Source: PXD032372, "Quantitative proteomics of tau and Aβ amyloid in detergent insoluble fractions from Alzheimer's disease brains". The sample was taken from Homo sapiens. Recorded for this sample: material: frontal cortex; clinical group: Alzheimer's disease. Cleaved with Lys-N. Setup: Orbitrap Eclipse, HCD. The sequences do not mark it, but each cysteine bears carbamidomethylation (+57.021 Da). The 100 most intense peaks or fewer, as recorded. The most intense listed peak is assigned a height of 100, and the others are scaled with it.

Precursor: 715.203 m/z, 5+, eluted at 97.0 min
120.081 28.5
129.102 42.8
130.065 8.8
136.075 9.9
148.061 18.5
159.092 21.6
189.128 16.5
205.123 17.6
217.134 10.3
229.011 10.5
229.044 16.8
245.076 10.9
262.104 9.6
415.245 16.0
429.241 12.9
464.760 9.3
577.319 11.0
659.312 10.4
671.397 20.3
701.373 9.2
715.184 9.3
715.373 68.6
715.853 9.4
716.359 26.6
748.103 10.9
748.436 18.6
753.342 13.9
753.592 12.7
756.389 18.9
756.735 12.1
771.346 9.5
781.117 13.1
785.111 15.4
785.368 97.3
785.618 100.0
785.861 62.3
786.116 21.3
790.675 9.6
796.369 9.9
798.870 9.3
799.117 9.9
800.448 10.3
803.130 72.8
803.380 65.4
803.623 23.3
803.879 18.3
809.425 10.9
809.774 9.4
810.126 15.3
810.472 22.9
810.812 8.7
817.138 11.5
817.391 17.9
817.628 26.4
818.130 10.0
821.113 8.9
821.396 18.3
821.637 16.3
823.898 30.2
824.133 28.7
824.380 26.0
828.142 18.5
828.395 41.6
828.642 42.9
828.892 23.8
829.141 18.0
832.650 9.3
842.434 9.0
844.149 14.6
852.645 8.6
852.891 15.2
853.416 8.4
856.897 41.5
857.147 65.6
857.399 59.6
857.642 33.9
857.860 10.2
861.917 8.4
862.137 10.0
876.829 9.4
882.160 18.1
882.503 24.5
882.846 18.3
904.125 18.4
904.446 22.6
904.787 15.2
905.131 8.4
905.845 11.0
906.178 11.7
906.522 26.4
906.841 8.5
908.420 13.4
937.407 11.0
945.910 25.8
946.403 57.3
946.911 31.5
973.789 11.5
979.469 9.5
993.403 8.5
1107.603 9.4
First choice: KRAFPAWADTSVLSRQQVLLRYQQLIKENL [good]
Elemental formula: C162H263N47O44 | Theoretical neutral mass: 3570.9787 Da | Explained intensity: 8% | Bonds covered: 5 of 29 | Protein match: Methylmalonate-semialdehyde/malonate-semialdehyde dehydrogenase [acylating], mitochondrial (ALDH6A1, Q02252) | Precursor neutral mass: 3570.979 Da | Stretches of unproven order: K1-A6, D9-S11, L13-L30
Assignments: imm. F = 120.081 | imm. Y = 136.075 | imm. W = 159.092 | b7++ = 429.241 | b8++ = 464.760 | b6 = 671.397 | y18+++ = 748.103 | y18+++ M+1 = 748.436 | y19+++ = 781.117 | y22+++ = 882.160